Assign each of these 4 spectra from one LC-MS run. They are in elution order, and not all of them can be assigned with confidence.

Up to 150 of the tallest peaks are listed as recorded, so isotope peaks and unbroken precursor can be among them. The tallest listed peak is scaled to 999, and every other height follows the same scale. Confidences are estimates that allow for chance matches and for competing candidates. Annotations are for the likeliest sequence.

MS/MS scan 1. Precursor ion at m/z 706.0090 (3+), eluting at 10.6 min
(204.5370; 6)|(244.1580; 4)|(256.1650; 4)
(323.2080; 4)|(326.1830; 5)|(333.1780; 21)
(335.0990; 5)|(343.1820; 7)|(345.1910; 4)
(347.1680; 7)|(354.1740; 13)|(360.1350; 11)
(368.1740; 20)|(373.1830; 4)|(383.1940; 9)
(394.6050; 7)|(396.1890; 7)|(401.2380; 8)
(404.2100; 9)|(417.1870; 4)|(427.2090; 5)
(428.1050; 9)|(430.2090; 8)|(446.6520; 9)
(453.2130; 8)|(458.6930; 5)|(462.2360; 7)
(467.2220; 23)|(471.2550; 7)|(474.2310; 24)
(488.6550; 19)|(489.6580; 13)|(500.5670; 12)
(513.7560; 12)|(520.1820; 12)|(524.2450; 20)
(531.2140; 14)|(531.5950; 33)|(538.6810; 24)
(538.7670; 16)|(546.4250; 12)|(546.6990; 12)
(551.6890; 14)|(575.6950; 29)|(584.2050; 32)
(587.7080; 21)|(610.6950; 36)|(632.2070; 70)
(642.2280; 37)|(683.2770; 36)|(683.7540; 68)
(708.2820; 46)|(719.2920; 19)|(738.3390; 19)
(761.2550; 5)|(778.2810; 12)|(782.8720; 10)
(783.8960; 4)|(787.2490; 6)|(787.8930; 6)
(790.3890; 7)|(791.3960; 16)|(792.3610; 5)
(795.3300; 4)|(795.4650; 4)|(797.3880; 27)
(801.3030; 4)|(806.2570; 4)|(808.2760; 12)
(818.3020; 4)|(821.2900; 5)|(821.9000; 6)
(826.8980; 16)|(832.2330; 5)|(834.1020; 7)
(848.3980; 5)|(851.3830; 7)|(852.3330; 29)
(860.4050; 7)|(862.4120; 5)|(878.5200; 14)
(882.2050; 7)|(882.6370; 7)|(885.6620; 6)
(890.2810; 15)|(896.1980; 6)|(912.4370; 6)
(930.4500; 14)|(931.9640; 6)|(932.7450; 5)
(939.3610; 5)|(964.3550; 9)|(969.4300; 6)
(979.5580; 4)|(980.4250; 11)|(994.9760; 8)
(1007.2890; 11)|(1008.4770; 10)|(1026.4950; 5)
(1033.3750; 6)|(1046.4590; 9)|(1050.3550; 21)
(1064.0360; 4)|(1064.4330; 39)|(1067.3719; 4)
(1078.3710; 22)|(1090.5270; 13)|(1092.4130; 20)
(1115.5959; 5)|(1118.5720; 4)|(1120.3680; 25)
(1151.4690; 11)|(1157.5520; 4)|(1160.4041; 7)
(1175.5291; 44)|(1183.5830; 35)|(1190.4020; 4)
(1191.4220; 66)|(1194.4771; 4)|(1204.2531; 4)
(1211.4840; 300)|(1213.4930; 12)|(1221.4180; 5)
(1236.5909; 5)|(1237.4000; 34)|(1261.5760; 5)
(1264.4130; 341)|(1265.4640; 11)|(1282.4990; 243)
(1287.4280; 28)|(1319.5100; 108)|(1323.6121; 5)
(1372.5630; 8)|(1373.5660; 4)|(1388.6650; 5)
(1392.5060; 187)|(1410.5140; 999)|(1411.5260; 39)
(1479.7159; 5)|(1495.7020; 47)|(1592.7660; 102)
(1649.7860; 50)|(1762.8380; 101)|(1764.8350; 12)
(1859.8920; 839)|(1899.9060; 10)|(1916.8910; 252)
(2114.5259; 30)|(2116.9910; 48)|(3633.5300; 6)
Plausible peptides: not identified

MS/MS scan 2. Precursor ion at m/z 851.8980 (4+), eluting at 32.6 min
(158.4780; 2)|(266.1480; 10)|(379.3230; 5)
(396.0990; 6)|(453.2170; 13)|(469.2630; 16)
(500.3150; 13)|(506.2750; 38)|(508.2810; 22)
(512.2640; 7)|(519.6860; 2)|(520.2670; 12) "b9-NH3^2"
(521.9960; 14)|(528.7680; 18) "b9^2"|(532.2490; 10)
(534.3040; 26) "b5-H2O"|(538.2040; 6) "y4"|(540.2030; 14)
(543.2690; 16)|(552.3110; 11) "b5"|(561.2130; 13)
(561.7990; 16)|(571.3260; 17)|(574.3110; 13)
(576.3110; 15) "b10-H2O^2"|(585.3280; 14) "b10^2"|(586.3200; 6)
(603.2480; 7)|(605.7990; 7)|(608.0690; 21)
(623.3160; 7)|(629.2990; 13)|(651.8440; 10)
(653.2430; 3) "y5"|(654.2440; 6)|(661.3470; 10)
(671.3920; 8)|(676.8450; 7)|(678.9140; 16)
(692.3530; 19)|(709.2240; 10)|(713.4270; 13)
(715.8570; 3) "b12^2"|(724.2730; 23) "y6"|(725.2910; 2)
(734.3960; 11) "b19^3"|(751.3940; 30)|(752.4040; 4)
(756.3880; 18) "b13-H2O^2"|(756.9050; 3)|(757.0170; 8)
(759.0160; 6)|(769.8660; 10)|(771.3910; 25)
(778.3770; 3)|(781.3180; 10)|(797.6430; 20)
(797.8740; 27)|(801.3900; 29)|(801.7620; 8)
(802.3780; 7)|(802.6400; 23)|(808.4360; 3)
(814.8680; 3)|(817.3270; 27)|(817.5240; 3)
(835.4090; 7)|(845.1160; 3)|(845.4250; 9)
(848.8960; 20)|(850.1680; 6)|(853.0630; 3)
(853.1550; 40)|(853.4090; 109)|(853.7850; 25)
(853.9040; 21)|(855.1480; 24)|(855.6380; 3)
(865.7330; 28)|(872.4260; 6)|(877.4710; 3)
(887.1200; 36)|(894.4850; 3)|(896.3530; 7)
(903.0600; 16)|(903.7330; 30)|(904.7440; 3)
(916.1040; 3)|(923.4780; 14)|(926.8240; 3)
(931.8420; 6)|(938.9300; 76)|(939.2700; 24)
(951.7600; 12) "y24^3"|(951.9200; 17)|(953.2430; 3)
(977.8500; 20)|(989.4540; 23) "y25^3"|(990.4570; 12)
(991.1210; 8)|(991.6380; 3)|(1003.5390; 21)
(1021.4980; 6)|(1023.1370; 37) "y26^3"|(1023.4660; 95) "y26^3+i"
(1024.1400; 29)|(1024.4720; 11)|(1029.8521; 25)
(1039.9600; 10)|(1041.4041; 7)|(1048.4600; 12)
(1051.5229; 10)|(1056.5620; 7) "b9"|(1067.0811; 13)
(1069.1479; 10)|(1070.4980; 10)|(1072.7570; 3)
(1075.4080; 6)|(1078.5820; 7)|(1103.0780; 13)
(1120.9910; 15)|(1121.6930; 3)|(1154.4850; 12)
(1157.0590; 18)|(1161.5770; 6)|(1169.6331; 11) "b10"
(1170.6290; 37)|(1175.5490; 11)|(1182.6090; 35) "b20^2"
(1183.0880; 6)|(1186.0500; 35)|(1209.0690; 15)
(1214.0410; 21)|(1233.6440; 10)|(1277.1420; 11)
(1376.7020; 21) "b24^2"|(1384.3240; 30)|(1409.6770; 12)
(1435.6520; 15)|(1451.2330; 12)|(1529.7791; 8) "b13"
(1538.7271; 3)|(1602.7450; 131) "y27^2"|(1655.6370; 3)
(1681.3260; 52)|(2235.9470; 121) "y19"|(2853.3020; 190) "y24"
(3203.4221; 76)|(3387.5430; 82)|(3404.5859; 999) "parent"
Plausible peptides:
1) SLHTLFGDK[Carbamidomethyl]LC[Carbamidomethyl]TVATLRETYGEMADC[Carbamidomethyl]C[Carbamidomethyl]AK (confidence 0.25)
2) SLHTLFGD[Carbamidomethyl]KLC[Carbamidomethyl]TVATLRETYGEMADC[Carbamidomethyl]C[Carbamidomethyl]AK (confidence 0.15)
Positional isomers that this scan does not fully resolve.

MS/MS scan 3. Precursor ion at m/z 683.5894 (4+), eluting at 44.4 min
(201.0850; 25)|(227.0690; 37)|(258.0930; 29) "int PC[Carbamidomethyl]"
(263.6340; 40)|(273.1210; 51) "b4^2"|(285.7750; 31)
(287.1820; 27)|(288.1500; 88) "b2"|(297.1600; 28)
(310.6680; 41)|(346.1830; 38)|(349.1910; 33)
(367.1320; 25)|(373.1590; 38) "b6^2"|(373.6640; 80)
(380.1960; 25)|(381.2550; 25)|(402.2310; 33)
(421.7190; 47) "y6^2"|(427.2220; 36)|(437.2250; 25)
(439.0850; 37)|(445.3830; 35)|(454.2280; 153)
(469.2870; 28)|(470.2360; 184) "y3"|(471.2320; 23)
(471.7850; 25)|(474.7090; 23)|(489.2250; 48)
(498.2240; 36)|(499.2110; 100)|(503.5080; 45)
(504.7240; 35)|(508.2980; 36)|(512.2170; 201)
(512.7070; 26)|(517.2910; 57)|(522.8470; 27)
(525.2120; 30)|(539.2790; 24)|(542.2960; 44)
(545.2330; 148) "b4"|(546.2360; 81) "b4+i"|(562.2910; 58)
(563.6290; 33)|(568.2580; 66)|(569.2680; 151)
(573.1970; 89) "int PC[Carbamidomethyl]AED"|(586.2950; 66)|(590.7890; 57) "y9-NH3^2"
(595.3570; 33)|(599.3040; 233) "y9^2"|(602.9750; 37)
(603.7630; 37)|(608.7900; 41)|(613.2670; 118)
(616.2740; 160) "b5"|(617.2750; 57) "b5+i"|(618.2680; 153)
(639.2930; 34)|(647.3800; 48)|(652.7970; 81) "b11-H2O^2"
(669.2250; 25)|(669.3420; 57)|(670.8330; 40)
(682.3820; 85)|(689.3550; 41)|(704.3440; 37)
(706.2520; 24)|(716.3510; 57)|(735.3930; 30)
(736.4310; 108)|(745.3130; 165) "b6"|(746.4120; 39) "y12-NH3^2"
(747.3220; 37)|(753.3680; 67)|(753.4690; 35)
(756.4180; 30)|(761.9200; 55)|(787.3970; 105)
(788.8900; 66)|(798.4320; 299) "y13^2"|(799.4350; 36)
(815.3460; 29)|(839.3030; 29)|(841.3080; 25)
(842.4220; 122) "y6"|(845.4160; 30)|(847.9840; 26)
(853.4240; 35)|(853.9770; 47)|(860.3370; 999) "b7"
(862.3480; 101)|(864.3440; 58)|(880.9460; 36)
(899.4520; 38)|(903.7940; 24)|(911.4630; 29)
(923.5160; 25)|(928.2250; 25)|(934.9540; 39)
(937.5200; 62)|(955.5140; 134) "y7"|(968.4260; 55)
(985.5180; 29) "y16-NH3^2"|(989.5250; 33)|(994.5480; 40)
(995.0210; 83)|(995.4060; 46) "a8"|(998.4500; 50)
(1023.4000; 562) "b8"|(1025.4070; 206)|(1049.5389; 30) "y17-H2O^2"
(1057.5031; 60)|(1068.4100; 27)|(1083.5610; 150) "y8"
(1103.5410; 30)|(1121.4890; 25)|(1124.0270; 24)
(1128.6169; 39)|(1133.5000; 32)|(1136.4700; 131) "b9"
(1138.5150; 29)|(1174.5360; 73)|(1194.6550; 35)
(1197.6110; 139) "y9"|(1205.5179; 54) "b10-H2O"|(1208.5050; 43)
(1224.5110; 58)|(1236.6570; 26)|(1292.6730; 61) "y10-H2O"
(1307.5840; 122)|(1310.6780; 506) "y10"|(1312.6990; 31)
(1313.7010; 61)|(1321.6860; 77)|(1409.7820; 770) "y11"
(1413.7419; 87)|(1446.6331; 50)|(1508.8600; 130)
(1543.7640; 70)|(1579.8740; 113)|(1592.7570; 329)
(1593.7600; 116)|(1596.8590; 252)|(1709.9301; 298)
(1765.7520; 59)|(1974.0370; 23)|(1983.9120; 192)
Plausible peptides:
1) RMPC[Carbamidomethyl]AEDYLSVVLNQLC[Carbamidomethyl]VLH[Carbamidomethyl]EK (confidence 0.50)
2) RMPC[Carbamidomethyl]AEDYLSVVLNQLC[Carbamidomethyl]VLHE[Carbamidomethyl]K (confidence 0.20)
Positional isomers that this scan does not fully resolve.

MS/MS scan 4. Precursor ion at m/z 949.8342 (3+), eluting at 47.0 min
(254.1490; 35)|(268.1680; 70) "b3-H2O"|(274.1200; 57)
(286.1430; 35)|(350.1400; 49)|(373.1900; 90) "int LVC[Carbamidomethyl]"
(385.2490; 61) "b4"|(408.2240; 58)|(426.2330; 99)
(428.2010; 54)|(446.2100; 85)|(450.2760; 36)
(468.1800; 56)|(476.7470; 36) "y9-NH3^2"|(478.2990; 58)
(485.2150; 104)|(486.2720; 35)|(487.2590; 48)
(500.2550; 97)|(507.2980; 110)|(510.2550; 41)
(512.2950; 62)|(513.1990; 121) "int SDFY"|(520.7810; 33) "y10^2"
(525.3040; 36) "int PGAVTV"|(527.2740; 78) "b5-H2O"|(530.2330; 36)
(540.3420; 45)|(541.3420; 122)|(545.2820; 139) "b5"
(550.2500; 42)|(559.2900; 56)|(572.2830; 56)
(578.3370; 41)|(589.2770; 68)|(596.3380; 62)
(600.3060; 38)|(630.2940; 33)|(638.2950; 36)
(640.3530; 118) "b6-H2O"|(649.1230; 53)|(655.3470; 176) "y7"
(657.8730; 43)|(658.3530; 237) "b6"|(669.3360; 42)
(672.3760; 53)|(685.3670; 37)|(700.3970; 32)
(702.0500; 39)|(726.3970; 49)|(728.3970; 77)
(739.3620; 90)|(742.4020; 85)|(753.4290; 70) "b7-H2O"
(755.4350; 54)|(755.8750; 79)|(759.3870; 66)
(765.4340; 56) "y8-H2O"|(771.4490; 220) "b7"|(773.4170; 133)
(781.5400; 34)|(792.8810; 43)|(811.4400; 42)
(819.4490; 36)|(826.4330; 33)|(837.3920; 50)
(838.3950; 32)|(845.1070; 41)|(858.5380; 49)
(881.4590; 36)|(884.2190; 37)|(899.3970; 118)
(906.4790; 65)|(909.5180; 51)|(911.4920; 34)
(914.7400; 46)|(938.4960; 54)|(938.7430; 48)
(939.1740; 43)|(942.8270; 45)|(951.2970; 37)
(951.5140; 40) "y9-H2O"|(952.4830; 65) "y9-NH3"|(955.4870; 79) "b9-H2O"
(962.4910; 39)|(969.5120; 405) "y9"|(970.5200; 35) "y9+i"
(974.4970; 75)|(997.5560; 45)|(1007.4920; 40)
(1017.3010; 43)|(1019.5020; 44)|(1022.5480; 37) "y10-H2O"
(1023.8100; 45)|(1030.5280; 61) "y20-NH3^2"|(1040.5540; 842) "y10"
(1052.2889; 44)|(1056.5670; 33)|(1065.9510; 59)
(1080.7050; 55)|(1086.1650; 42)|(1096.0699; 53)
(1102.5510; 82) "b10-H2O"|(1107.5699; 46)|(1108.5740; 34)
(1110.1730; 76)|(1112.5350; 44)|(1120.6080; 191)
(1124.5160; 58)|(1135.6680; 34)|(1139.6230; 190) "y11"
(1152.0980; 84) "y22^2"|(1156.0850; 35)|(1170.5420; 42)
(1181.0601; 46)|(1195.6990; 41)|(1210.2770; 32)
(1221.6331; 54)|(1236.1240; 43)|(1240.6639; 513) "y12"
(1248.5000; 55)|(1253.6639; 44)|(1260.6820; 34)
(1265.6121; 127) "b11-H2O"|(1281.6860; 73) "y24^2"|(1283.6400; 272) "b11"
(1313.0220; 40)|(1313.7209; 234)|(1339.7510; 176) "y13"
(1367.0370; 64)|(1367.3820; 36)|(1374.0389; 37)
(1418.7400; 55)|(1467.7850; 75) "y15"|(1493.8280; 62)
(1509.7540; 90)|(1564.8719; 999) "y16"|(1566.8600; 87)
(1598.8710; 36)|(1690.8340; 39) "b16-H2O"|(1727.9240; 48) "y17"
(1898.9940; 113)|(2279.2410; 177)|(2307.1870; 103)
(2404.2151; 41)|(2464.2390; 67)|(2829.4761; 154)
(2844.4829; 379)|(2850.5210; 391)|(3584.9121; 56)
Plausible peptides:
1) ATLVC[Carbamidomethyl]LISDFYPGAVTVAWKADGS[Dehydrated]PVK (confidence 0.45)
2) ATLVC[Carbamidomethyl]LISDFYPGAVTVAWKAD[Dehydrated]GSPVK (confidence 0.40)
Positional isomers that this scan does not fully resolve.

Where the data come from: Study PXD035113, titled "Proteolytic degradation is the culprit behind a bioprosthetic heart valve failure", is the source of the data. Sampled organism(s): Homo sapiens. Leaflet tissue homogenised in T-PER with protease inhibitors, acetone precipitation, urea, DTT/iodoacetamide, trypsin digestion, C18 ZipTip desalting; nanoUHPLC C18 (Bruker Fifteen column), timsTOF Pro DDA-PASEF, positive mode. The peptides come from proteins digested with trypsin.